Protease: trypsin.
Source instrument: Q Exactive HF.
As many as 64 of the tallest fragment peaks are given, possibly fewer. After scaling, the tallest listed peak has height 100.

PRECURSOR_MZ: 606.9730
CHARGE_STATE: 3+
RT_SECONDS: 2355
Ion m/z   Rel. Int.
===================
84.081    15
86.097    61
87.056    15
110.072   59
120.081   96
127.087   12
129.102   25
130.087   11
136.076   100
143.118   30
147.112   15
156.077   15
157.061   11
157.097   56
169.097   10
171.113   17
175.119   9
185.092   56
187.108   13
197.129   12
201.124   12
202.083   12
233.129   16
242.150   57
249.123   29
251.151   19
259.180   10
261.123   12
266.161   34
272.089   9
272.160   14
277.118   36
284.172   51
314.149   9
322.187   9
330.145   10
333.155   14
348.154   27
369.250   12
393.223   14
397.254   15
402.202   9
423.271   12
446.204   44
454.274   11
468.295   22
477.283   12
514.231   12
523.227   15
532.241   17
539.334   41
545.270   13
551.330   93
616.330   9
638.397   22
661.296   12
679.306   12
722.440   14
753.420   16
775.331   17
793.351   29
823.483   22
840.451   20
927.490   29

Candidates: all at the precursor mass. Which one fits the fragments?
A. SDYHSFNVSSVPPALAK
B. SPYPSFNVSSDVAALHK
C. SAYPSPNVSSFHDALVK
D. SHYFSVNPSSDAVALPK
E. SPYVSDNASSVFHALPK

Pick B, SPYPSFNVSSDVAALHK. b and y ions that find a matching peak: 1 for A, 14 for B, 1 for C, 1 for D and 3 for E.

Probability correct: 0.99
Annotated peaks:
K-NH3 immonium 84.08
L/I immonium 86.10
N immonium 87.06
H immonium 110.07
F immonium 120.08
y1-H2O 129.10
y1-NH3 130.09
Y immonium 136.08
int. VA-CO 143.12
y1 147.11
a2 157.10
int. VS-H2O 169.10
int. VA 171.11
b2 185.09
int. VS 187.11
int. PY-CO 233.13
int. VAA 242.15
int. LH 251.15
int. PY 261.12
y2-H2O 266.16
y2 284.17
int. ALH 322.19
b3-H2O 330.15
b3 348.15
int. AALH 393.22
y3 397.25
int. PSFN 446.20
y4 468.30
b5-H2O 514.23
b5 532.24
y5 539.33
int. PSFNV 545.27
y6 638.40
b6-H2O 661.30
b6 679.31
y7 753.42
b7-H2O 775.33
b7 793.35
y8 840.45
y9 927.49